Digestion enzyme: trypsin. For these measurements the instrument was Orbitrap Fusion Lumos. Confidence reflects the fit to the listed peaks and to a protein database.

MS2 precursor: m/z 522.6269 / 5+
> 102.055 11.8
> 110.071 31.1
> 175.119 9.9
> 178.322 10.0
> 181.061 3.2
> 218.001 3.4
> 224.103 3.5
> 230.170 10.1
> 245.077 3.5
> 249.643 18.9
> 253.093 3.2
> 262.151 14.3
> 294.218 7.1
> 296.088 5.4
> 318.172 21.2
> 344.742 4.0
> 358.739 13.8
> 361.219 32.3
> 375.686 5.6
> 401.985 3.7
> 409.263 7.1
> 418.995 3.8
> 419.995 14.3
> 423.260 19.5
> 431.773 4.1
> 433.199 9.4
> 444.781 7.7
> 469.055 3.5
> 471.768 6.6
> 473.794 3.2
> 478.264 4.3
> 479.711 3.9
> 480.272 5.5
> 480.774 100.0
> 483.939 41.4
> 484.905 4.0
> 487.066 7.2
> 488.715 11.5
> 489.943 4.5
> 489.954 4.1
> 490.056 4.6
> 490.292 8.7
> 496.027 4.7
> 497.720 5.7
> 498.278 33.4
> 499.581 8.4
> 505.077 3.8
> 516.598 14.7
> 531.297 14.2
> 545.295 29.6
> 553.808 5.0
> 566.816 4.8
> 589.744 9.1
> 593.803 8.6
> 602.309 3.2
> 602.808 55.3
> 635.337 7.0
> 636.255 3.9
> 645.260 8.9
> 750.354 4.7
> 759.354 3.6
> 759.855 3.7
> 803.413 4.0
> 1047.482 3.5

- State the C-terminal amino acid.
  Arginine (R).

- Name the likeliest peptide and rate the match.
  [TMT6plex]-K[TMT6plex]EEDEDES[Phospho]DEDDHHVSR (high)

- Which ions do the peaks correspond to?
  * 175.12 = y1
* 262.15 = y2
* 361.22 = y3
* 498.28 = y4
* 249.64 = y4^2
* 635.34 = y5
* 318.17 = y5^2
* 375.69 = y6^2
* 433.20 = y7^2
* 497.72 = y8^2
* 294.22 = b1^2
* 358.74 = b2^2
* 423.26 = b3^2
* 480.77 = b4^2
* 545.30 = b5^2
* 602.81 = b6^2
* 480.27 = y4-18
* 488.72 = y8-18^2
* 589.74 = y10-98^2
* 471.77 = b4-18^2
* 593.80 = b6-18^2
* 759.35 = b9-98^2
* 245.08 = int. ED
* 253.09 = int. DH
* 102.06 = imm. E
* 110.07 = imm. H
* 230.17 = intact tag
* 759.86 = b9-98^2 iso1

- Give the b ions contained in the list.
  b1, b2, b3, b4, b5 and b6.

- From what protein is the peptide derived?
  Histidine-rich calcium-binding protein (Hrc, Q9WVE4), residues 317 to 333.

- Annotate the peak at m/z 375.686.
  The annotation at m/z 375.686 is y6^2, which stands for the last 6 residues (DHHVSR), charge 2+.